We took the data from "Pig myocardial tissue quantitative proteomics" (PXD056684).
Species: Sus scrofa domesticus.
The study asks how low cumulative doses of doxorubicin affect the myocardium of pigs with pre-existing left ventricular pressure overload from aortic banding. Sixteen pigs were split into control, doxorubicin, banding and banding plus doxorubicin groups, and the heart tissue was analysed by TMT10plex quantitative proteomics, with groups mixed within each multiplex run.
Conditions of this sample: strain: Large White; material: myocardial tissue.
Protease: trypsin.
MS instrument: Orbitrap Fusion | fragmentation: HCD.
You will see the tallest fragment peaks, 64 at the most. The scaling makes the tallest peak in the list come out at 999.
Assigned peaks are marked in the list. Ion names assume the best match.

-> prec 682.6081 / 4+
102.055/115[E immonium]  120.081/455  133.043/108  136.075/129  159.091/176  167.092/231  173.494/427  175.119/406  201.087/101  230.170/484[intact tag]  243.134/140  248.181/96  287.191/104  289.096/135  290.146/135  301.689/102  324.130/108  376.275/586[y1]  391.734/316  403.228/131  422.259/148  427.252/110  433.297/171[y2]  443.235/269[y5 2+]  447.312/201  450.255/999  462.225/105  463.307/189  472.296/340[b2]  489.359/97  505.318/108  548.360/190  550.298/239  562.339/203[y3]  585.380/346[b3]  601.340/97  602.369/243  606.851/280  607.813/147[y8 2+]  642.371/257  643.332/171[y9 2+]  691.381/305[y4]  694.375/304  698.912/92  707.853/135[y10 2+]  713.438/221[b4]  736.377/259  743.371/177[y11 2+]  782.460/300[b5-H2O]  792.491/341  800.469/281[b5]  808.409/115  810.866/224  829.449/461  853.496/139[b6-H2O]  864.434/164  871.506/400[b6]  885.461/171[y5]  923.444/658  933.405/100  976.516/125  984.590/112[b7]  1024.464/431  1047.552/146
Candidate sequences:
* [+229.1629]-LELQSALEEAEASLEH[+57.0215]EEGK[+229.1629] | 90%
Theoretical neutral mass: 2726.4016 Da
Error: +0.6 ppm
Bond coverage: 15 of 19